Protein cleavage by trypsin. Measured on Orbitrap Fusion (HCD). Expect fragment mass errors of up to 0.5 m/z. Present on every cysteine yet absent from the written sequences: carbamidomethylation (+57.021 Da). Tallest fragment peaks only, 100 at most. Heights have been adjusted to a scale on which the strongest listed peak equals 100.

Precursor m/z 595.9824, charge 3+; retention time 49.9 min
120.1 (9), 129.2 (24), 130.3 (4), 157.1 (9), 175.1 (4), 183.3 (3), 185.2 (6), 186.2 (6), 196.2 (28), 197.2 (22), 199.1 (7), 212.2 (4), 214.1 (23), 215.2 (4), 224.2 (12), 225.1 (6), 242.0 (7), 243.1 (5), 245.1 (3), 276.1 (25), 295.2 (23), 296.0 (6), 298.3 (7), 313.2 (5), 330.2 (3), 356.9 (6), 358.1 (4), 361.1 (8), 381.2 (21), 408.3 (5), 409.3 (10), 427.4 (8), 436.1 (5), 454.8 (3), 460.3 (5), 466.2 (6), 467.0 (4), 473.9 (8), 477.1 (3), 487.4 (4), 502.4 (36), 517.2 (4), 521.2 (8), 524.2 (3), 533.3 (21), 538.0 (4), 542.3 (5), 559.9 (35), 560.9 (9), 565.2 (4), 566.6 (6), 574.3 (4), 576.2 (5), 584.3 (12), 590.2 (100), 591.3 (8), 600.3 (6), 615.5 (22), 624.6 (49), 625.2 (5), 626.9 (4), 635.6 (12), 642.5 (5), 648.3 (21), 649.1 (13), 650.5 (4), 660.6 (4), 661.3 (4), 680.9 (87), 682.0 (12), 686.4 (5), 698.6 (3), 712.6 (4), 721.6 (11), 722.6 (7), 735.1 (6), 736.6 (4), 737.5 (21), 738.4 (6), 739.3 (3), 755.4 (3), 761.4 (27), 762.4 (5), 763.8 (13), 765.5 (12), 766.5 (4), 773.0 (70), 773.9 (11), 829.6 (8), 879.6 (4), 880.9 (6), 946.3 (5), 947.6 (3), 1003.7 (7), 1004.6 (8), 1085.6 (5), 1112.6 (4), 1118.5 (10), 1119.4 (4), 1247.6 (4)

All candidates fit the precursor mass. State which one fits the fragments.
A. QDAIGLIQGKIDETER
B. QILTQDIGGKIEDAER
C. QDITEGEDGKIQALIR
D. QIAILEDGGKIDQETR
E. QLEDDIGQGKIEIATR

Option D.

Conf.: almost certain, 99%
Fragment assignments:
157.1 y1-H2O or b3++
175.1 y1
214.1 a2
224.2 b2-H2O
242.0 b2
276.1 y2
295.2 b3-H2O
313.2 b3
381.2 y6++
409.3 b4-NH3
473.9 y8++
502.4 y9++
533.3 y4
559.9 y10++
590.2 precursor-H2O+++
615.5 y11-H2O++
624.6 y11++
648.3 y5
680.9 y12++
737.5 y13++
761.4 y6
762.4 y6 isotope
765.5 b7-H2O
773.0 y14++
829.6 y15++
1118.5 y10
1119.4 y10 isotope
1247.6 y11